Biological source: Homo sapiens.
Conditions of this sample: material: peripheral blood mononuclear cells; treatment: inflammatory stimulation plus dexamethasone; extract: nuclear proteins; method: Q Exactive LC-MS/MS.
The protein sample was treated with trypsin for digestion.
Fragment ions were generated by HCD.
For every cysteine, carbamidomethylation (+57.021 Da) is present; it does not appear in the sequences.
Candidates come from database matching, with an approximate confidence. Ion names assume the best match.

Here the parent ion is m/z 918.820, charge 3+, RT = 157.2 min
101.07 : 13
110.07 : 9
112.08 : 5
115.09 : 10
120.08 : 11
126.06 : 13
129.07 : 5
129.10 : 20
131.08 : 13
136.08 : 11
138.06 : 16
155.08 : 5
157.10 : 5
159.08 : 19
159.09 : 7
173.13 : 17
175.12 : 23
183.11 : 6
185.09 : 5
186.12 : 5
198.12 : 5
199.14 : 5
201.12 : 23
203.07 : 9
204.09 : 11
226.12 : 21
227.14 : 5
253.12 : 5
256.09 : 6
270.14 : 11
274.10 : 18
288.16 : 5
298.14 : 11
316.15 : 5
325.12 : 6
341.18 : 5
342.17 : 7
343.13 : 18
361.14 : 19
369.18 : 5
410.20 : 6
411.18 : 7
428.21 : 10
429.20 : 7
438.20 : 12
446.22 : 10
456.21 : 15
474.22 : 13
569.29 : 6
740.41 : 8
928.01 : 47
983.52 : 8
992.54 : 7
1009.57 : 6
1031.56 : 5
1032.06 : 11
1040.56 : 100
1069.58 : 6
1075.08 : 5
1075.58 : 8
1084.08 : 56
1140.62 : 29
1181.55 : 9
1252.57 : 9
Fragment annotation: 175.12 = y1 +R, 928.01 = y17 2+, 1040.56 = y19 2+ +PQ, 1084.08 = y20 2+ +S, 1140.62 = y21 2+ +L, 159.08 = b2 +SA, 274.10 = b3 +D, 361.14 = b4 +S, 474.22 = b5 +L, 740.41 = y6-NH3, 983.52 = y18-NH3 2+, 1031.56 = y19-H2O 2+, 1032.06 = y19-NH3 2+, 1075.08 = y20-H2O 2+, 256.09 = b3-H2O, 343.13 = b4-H2O, 456.21 = b5-H2O, 569.29 = b6-H2O, 131.08 = a2, 446.22 = a5, 157.10 = int(SP-CO), 173.13 = int(SL-CO), 183.11 = int(SL-H2O), 185.09 = int(SP), 198.12 = int(PQ-CO), 201.12 = int(SL), 203.07 = int(DS), 226.12 = int(PQ), 270.14 = int(SLS-H2O), 288.16 = int(SLS), 298.14 = int(DSL-H2O), 316.15 = int(DSL), 410.20 = int(SPQP), 101.07 = immonium Q, 1075.58 = y20-H2O 2+ isotope
Possible identities:
#1 SADSLLSPQPSSNLSLSLAQPLRSER selected as M+1, probability 90%
Modifications: none; Monoisotopic mass: 2752.4355 Da; Bond coverage: 8 of 25; Protein: Nesprin-1 (SYNE1, Q8NF91); Measured neutral mass: 2753.438 Da (M+1 peak)